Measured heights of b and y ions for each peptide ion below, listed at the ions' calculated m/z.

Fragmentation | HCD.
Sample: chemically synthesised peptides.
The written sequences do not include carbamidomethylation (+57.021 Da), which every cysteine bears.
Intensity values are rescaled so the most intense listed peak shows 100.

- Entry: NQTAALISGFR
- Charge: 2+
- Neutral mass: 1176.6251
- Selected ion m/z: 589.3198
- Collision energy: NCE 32
m/z|abundance [%]|label
175.119|13|y1
243.109|61|b2
322.187|2|y2
344.156|12|b3
379.209|10|y3
415.194|3|b4
466.241|38|y4
486.231|4|b5
579.325|45|y5
599.315|2|b6
692.409|44|y6
763.446|62|y7
834.483|67|y8
935.531|100|y9
1063.589|1|y10
$$$$

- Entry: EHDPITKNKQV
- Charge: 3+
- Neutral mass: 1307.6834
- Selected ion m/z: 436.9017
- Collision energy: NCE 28
m/z|abundance [%]|label
118.086|26|y1
246.145|14|y2
267.109|61|b2
308.692|7|y5^2
359.216|18|y6^2
374.240|11|y3
382.136|84|b3
415.758|4|y7^2
464.285|100|y8^2
479.188|32|b4
488.283|32|y4
521.798|37|y9^2
532.280|26|b9^2
590.328|5|y10^2
592.273|23|b5
596.309|39|b10^2
616.378|39|y5
693.320|5|b6
717.425|67|y6
830.509|9|y7
927.562|5|y8
935.458|2|b8
$$$$

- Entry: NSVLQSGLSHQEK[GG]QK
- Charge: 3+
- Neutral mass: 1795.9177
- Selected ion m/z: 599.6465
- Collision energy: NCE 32
m/z|abundance [%]|label
147.113|8|y1
202.082|27|b2
275.171|5|y2
301.151|32|b3
414.235|3|b4
456.238|8|y6^2
499.754|11|y7^2
517.309|10|y3
556.296|2|y8^2
576.294|1|b11^2
584.807|15|y9^2
628.323|59|y10^2
629.325|5|b6
646.352|8|y4
692.352|31|y11^2
748.894|100|y12^2
774.410|13|y5
798.429|37|y13^2
799.431|5|b8
841.945|9|y14^2
911.469|13|y6
998.501|18|y7
1111.585|3|y8
1168.607|7|y9
1255.639|17|y10
1383.698|1|y11
$$$$

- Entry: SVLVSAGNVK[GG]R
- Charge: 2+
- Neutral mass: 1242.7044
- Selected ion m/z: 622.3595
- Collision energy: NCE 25
m/z|abundance [%]|label
175.119|4|y1
187.108|21|b2
300.192|55|b3
399.260|16|b4
417.257|5|y2
423.233|6|y7^2
472.767|13|y8^2
486.292|4|b5
516.325|3|y3
529.309|28|y9^2
557.329|1|b6
614.351|2|b7
630.368|5|y4
687.390|32|y5
758.427|26|y6
827.462|3|b9
845.459|100|y7
944.527|33|y8
1057.611|13|y9
1069.600|2|b10
$$$$

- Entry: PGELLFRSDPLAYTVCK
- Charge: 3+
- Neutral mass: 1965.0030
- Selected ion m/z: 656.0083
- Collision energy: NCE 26
m/z|abundance [%]|label
136.075|7|imm. Y
147.113|8|y1
155.081|16|b2
284.124|27|b3
307.143|17|y2
397.208|15|b4
406.212|4|y3
407.235|4|b7^2
476.252|21|y8^2
507.260|12|y4
508.264|100|b9^2
510.292|9|b5
556.790|7|b10^2
613.332|19|b11^2
648.851|18|b12^2
655.332|23|y11^2
670.323|21|y5
728.866|33|y12^2
730.383|5|b13^2
741.360|25|y6
780.906|3|b14^2
785.408|39|y13^2
841.950|27|y14^2
900.494|2|b8
906.472|27|y15^2
934.982|71|y16^2
951.497|50|y8
1015.521|17|b9
1225.658|2|b11
$$$$

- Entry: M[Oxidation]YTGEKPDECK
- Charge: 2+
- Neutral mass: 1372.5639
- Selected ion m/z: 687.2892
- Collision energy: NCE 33
m/z|abundance [%]|label
147.113|26|y1
307.143|50|y2
311.106|74|b2
412.154|24|b3
436.186|29|y3
532.240|44|y9^2
598.218|12|b5
613.772|15|y10^2
648.266|100|y5
776.361|26|y6
938.392|12|b8
962.425|74|y8
1063.472|97|y9
1067.435|12|b9
1226.536|18|y10
$$$$

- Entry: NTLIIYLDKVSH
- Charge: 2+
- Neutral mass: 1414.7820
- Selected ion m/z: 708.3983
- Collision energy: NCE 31
m/z|abundance [%]|label
156.077|63|y1
216.098|81|b2
243.109|30|y2
329.182|99|b3
342.177|9|y3
431.227|5|y7^2
442.266|59|b4
470.272|22|y4
487.769|7|y8^2
544.311|10|y9^2
555.350|9|b5
585.299|27|y5
600.853|14|y10^2
651.377|5|y11^2
698.383|32|y6
718.413|5|b6
861.446|78|y7
974.531|100|y8
1087.615|51|y9
1173.688|7|b10
1200.699|14|y10
$$$$

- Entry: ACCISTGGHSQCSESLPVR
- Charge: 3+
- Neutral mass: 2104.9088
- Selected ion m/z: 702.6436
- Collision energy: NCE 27
m/z|abundance [%]|label
175.119|6|y1
232.075|31|b2
371.240|11|y3
392.106|23|b3
484.324|3|y4
505.190|3|b4
571.356|7|y5
650.309|4|y11^2
678.820|4|y12^2
700.399|3|y6
707.331|19|y13^2
757.854|23|y14^2
787.431|6|y7
801.370|100|y15^2
857.912|47|y16^2
937.928|89|y17^2
947.461|9|y8
1075.520|3|y9
1162.552|7|y10
$$$$

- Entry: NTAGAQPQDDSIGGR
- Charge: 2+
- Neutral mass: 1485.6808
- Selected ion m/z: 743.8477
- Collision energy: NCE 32
m/z|abundance [%]|label
175.119|7|y1
216.098|27|b2
232.140|1|y2
287.135|7|b3
289.162|8|y3
344.156|10|b4
402.246|1|y4
415.194|13|b5
424.199|1|y8^2
472.725|10|y9^2
489.278|18|y5
543.252|2|b6
604.305|25|y6
719.332|28|y7
847.390|5|y8
944.443|100|y9
1072.502|9|y10
1143.539|6|y11
1200.560|17|y12
1271.597|6|y13
$$$$